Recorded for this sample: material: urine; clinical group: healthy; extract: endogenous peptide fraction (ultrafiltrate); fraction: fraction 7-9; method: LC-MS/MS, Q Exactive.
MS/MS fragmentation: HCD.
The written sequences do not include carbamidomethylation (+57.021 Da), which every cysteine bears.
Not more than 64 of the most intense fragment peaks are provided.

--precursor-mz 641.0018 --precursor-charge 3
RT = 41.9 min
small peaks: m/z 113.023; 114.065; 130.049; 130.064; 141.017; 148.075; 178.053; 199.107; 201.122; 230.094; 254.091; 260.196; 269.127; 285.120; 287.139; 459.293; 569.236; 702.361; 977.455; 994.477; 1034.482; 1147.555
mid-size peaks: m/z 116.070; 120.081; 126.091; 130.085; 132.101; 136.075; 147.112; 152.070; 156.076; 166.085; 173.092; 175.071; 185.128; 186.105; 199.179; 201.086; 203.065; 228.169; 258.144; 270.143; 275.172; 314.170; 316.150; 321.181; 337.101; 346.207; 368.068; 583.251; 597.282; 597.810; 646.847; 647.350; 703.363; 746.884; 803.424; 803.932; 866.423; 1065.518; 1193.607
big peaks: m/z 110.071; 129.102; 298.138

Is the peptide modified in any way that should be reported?
No, nothing to report.

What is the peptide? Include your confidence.
DSIIAEVKAQYEDIAQK (0.99)

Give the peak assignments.
129.102 y1-H2O+
130.085 y1-NH3+
136.075 immonium Y
147.112 y1+
175.071 a2+
203.065 b2+
258.144 y2-NH3+
275.172 y2+
298.138 b3-H2O+
314.170 int. IAE
316.150 b3+
346.207 y3+
459.293 y4+
646.847 y11++
647.350 y11++ iso1
702.361 y12-H2O++
703.363 y6+
746.884 y13++
803.424 y14++
803.932 y14++ iso1
866.423 y7+
977.455 y8-NH3+
994.477 y8+
1065.518 y9+
1193.607 y10+